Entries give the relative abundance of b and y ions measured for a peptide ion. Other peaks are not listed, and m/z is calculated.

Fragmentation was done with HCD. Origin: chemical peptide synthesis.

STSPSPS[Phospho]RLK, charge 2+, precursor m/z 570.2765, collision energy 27
- 147.113|21 (y1)
- 189.087|27 (b2)
- 340.678|5 (y5^2+)
- 416.298|7 (y3)
- 432.721|100 (y7^2+)
- 460.204|13 (b5)
- 476.237|70 (y8^2+)
- 680.349|22 (y5)
- 864.434|54 (y7)
- 951.466|26 (y8)
- 993.440|10 (b9)

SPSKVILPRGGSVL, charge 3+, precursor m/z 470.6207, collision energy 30
- 132.102|100 (y1)
- 185.092|12 (b2)
- 231.170|4 (y2)
- 272.124|6 (b3)
- 400.219|12 (b4)
- 499.287|24 (b5)
- 546.830|10 (b11^2+)
- 590.346|94 (b12^2+)
- 612.372|21 (b6)
- 639.880|72 (b13^2+)
- 685.399|24 (y7)
- 725.456|8 (b7)
- 798.483|2 (y8)
- 1179.684|6 (b12)

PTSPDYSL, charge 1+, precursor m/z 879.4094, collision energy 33
- 199.108|9 (b2)
- 219.134|12 (y2)
- 286.140|19 (b3)
- 382.197|19 (y3)
- 498.219|43 (b5)
- 594.277|100 (y5)
- 661.283|16 (b6)
- 681.309|29 (y6)
- 748.315|11 (b7)

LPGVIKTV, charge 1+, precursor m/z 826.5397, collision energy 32
- 211.144|7 (b2)
- 219.134|5 (y2)
- 268.166|17 (b3)
- 347.229|28 (y3)
- 367.234|100 (b4)
- 460.313|10 (y4)
- 480.318|44 (b5)
- 608.413|35 (b6)
- 616.403|7 (y6)
- 709.461|22 (b7)
- 713.456|20 (y7)

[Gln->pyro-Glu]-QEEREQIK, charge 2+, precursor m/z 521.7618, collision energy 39
- 147.113|28 (y1)
- 241.082|100 (b2)
- 337.203|11 (y5^2+)
- 370.124|25 (b3)
- 401.725|8 (y6^2+)
- 517.298|4 (y4)
- 673.399|48 (y5)
- 802.442|30 (y6)
- 896.411|7 (b7)

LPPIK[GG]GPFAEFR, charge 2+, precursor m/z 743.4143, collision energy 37
- 175.119|13 (y1)
- 211.144|22 (b2)
- 308.197|13 (b3)
- 322.187|30 (y2)
- 421.281|2 (b4)
- 451.230|3 (y3)
- 522.267|3 (y4)
- 533.277|5 (y8^2+)
- 589.819|3 (y9^2+)
- 638.346|27 (y10^2+)
- 663.419|2 (b5)
- 669.336|3 (y5)
- 686.872|60 (y11^2+)
- 766.388|20 (y6)
- 823.410|71 (y7)
- 1065.548|41 (y8)
- 1178.632|16 (y9)
- 1275.684|100 (y10)
- 1372.737|2 (y11)

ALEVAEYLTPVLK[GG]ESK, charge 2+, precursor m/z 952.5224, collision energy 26
- 185.128|12 (b2)
- 234.145|6 (y2)
- 314.171|35 (b3)
- 363.187|9 (y3)
- 413.239|20 (b4)
- 484.277|18 (b5)
- 605.325|10 (y4)
- 613.319|30 (b6)
- 718.409|12 (y5)
- 746.406|5 (y12^2+)
- 776.383|37 (b7)
- 795.940|7 (y13^2+)
- 860.462|6 (y14^2+)
- 889.467|27 (b8)
- 914.531|96 (y7)
- 990.514|21 (b9)
- 1015.578|100 (y8)
- 1128.662|71 (y9)
- 1291.726|51 (y10)
- 1420.768|37 (y11)
- 1491.805|30 (y12)
- 1541.857|4 (b13)